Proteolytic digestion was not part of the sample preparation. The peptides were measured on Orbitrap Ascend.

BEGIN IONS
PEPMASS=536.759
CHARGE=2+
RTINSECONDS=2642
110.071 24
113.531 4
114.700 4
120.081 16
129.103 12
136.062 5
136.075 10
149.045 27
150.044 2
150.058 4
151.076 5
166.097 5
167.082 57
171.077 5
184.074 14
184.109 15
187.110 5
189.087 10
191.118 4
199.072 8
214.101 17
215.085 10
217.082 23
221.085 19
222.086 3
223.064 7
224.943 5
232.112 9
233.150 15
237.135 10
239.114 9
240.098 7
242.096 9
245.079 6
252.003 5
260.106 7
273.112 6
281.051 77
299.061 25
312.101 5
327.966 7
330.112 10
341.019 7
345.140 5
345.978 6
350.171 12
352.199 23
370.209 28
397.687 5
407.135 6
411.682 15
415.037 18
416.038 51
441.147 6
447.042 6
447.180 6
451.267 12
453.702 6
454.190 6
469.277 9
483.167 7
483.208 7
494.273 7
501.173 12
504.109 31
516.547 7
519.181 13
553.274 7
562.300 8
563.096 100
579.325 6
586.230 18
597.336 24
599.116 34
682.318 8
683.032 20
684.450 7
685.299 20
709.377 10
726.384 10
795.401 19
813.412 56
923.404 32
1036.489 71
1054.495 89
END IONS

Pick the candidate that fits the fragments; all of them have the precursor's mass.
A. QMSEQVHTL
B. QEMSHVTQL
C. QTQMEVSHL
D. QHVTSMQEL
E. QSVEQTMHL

Which one? A, QMSEQVHTL. Looking at matched b and y ions, we get 7 for A, 1 for B, 0 for C, 1 for D and 0 for E.

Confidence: 0.99
Identified fragments: 233.150 [y2], 370.209 [y3], 469.277 [y4], 597.336 [y5], 726.384 [y6], 813.412 [y7], 260.106 [b2], 352.199 [y3-H2O], 451.267 [y4-H2O], 579.325 [y5-H2O], 795.401 [y7-H2O], 242.096 [b2-H2O], 330.112 [b3-NH3], 586.230 [b5-H2O], 685.299 [b6-H2O], 411.682 [b7-H2O^2], 923.404 [b8-H2O], 232.112 [a2], 345.140 [int. SEQ], 110.071 [imm(H)]